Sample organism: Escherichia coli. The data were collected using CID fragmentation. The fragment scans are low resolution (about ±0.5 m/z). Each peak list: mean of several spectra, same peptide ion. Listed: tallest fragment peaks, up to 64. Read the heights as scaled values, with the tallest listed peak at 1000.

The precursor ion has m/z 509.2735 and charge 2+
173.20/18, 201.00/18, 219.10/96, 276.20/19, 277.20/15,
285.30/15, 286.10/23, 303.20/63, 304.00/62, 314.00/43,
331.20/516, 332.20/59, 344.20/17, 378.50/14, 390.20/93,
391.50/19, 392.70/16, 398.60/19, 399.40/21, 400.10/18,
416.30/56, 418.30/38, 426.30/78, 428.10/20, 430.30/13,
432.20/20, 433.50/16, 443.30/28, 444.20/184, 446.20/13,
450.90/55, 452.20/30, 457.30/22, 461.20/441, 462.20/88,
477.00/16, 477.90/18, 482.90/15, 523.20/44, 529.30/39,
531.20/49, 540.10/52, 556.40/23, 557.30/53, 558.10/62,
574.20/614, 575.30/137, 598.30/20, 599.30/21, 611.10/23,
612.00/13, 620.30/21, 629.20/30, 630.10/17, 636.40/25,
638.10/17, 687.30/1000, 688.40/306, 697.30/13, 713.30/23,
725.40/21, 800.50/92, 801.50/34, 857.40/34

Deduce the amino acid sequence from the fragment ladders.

Neutral precursor mass: 1016.532 Da, from m/z 509.2735 at charge 2+.

For the y series, read from the C-terminus and start from water plus a proton (19.018):
y ion 390.20: +371.18 = a gap (residues unknown)
y ion 461.20: +71.00 = A
y ion 574.20: +113.00 = L/I
y ion 687.30: +113.10 = L/I
y ion 800.50: +113.20 = L/I
y ion 857.40: +56.90 = G
Subtract the last y ion from the whole peptide (MH+): 160.14 = maybe C + G; order not shown

Start at 1.007 (a proton) and follow the b series from the N-terminus:
b ion 331.20: +330.19 = a gap (residues unknown)
b ion 444.20: +113.00 = L/I

These steps get as far as (160.14 Da)GLLLA(371.18 Da), leaving the gaps open. Mass does not tell L from I, so L stands for either.

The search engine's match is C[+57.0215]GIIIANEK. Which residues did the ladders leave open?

C[+57.0215] accounts for the 160.14 gap (calc. 160.031).
NEK accounts for the 371.18 gap (calc. 371.180).
Calculated mass 1016.532 Da; observed 1016.532 Da.

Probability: 99%
Peak annotations:
y6 687.30
y5 574.20
b3 331.20
y4 461.20
y6 iso1 688.40
b4 444.20
y5 iso1 575.30
y3 390.20
y7 800.50
y4 iso1 462.20
b4-H2O 426.30
a3 303.20
a5 529.30
y8 857.40
y7 iso1 801.50
y4-H2O 443.30
b7-NH3 725.40